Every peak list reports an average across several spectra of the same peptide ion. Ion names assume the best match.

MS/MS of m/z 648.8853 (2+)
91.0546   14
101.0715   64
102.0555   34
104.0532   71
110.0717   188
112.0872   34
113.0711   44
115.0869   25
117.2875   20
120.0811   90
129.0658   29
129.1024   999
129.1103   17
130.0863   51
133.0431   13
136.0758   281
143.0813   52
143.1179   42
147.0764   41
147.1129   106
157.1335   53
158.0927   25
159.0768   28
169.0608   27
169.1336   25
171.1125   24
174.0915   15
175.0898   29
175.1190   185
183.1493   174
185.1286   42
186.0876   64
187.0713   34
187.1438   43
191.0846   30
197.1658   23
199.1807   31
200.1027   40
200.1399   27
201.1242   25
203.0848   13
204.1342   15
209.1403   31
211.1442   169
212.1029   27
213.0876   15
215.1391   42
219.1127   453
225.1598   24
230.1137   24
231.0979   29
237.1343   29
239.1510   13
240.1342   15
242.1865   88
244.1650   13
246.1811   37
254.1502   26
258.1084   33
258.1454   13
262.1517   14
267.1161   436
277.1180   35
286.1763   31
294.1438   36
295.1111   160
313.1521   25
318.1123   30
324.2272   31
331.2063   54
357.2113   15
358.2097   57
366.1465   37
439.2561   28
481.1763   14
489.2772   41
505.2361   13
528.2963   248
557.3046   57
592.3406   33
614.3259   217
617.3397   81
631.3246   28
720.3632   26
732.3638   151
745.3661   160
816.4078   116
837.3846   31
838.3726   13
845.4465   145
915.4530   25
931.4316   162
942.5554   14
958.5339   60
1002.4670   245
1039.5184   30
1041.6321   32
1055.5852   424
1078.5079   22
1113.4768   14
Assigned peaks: y1 at 175.1190 | y2 at 262.1517 | y5 at 489.2772 | y6 at 617.3397 | y7 at 732.3638 | y8 at 845.4465 | y9 at 958.5339 | y10 at 1055.5852 | y10^2 at 528.2963 | y11^2 at 592.3406 | b2 at 242.1865 | y1-17 at 158.0927 | y3-17 at 358.2097 | b2-17 at 225.1598 | int GLS-18 at 240.1342 | int GLS at 258.1454 | int PLI at 324.2272 | int PLID at 439.2561 | imm. Q at 101.0715 | imm. R-17 at 112.0872 | imm. R at 129.1103
Suggested sequence: LKPLIDQGGLSR
Est. probability: 99%
Alternatives: n/a
Modifications: none; Intensity explained: 23%; Cleavages seen: 9 of 11; Protein match: USG-1 protein (usg, P08390); Location: 141-152; Taxon: Escherichia coli; Order not fixed by the main ion series: G8-L10

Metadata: The sample was taken from Escherichia coli. Fragmentation was carried out by HCD.